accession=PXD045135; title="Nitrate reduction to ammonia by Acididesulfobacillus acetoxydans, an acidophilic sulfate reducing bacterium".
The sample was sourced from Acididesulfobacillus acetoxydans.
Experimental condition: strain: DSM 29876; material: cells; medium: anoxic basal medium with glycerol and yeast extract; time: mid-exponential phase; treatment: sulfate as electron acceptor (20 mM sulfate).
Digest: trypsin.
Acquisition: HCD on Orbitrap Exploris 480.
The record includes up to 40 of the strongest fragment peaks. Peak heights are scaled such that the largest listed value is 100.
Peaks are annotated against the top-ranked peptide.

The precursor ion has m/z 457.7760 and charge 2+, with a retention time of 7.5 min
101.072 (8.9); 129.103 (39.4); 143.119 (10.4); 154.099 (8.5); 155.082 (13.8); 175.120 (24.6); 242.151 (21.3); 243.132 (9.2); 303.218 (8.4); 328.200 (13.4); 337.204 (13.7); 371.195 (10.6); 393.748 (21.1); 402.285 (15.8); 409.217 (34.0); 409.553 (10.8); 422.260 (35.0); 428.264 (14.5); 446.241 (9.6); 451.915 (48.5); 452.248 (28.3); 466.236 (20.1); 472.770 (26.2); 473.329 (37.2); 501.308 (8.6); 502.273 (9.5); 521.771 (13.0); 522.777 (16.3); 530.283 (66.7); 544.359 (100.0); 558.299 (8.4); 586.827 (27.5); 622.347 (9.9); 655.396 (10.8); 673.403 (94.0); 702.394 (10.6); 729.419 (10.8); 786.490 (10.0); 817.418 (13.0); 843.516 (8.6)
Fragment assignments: 101.072: a2, 175.120: y1, 242.151: b3, 303.218: y2, 328.200: y6-H2O++, 337.204: y6++, 371.195: b4, 393.748: y7++, 402.285: y3, 422.260: y8++, 544.359: y5, 655.396: y6-H2O, 673.403: y6, 786.490: y7, 843.516: y8
Sequence: AGLEAAVKR
Conf.: secure, 99%
Competing matches: nothing close
Modified residues: none | Monoisotopic mass: 913.5345 Da | Explained intensity: 44% | Bonds covered: 7 of 8 | From protein: DNA helicase-like protein (DEACI_0032, A0A8S0WR66) | Position in protein: 1969-1977 | Taxon: Acididesulfobacillus acetoxydans | Order not shown by the fragments: none